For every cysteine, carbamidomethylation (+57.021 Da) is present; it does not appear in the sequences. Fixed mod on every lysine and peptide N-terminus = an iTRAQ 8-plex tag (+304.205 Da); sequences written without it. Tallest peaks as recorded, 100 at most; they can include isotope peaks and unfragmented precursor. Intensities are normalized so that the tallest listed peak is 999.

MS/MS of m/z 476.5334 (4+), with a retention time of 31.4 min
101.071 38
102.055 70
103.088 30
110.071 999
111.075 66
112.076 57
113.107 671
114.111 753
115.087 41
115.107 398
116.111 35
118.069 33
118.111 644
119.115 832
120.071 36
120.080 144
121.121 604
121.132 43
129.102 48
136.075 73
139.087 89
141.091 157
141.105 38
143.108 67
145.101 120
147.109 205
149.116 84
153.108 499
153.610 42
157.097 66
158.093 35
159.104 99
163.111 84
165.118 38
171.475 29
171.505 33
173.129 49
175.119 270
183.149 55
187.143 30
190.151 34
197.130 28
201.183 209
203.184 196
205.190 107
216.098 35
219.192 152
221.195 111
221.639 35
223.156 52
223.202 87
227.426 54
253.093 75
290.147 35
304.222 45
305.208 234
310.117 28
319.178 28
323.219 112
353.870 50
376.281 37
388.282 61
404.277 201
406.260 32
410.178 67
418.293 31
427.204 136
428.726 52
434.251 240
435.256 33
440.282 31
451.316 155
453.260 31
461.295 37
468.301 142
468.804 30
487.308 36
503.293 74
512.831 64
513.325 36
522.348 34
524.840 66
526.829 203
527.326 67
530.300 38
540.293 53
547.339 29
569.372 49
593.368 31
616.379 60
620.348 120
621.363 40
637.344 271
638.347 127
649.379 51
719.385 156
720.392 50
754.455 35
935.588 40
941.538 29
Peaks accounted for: 175.119 y(1); 290.147 y(2); 427.204 y(3); 540.293 y(4); 637.344 y(5); 319.178 y(5)^2; 404.277 b(1); 620.348 b(3); 526.829 b(4)^2; 158.093 y(1)-17; 410.178 y(3)-17; 376.281 a(1); 649.379 internal-TDK; 110.071 H immonium; 113.107 reporter ion; 114.111 reporter ion; 115.107 reporter ion; 116.111 reporter ion; 118.111 reporter ion; 119.115 reporter ion; 121.121 reporter ion; 111.075 H immonium 13C; 527.326 b(4)^2 13C; 638.347 y(5) 13C
Candidate: VTDKLTPIHDR [99%]
Formula: C70[13C]14H143N23[15N]2O24
Mass error: -5.4 ppm
Explained intensity: 54%
Bonds covered: 8 of 10
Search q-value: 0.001

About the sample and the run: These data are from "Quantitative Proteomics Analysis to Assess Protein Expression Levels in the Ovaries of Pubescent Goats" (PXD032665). The origin of the sample is Capra hircus. Sample conditions: strain: Anhui white goat; material: ovary; itraq mix: prepubertal and pubertal ovaries. Proteolytic enzyme: trypsin. The data come from Q Exactive HF.